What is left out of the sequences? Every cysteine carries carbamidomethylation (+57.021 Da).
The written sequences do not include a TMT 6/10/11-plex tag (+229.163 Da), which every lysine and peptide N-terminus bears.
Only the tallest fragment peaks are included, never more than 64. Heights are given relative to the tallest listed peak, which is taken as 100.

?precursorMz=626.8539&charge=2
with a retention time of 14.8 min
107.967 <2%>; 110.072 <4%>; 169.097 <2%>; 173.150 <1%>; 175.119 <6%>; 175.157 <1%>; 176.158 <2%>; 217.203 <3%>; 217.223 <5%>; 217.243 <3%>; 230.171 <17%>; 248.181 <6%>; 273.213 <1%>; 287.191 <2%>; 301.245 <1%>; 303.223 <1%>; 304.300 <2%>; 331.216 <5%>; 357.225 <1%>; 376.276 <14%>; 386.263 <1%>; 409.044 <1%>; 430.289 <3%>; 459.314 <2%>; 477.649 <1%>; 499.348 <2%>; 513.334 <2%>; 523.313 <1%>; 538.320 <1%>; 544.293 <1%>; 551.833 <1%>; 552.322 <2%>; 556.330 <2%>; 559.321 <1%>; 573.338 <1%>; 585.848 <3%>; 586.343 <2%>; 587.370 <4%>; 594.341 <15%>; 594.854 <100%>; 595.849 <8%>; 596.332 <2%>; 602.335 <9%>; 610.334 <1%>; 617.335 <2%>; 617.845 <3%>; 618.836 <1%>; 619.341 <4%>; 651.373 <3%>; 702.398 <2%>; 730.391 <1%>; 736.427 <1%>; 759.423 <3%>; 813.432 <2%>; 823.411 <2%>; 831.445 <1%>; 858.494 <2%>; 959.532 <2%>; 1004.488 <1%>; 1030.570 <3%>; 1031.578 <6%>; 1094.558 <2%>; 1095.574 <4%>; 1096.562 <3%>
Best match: TVGDQM(ox)K, very likely, 90%
Mods: oxidation on M6
Monoisotopic mass: 1251.6899 Da
Mass error: +2.7 ppm
Explained intensity: 58%
Cleavages seen: 5 of 6
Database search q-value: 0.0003
Precursor neutral mass: 1251.693 Da
Order not shown by the fragments: G3-D4
Matched peaks: intact tag = 230.171, a1 = 303.223, b1 = 331.216, y1 = 376.276, b2 = 430.289, a3 = 459.314, y2 = 523.313, y3-CH4SO = 587.370, p-CH4SO^2+ = 594.854, b4 = 602.335, p-H2O^2+ = 617.845, y3 = 651.373, a5 = 702.398, b5 = 730.391, y5-CH4SO = 759.423, b6-CH4SO = 813.432, y5 = 823.411, y6-CH4SO = 858.494

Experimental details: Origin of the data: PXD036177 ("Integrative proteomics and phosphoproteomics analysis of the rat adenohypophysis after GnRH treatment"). The sample analysed here came from Rattus norvegicus. Experimental condition: material: adenohypophysis; multiplexed conditions: negative control and GnRH (gonadorelin) treated. Protease: trypsin. The peptide ions were fragmented by HCD; the mass spectrometer was Q Exactive HF.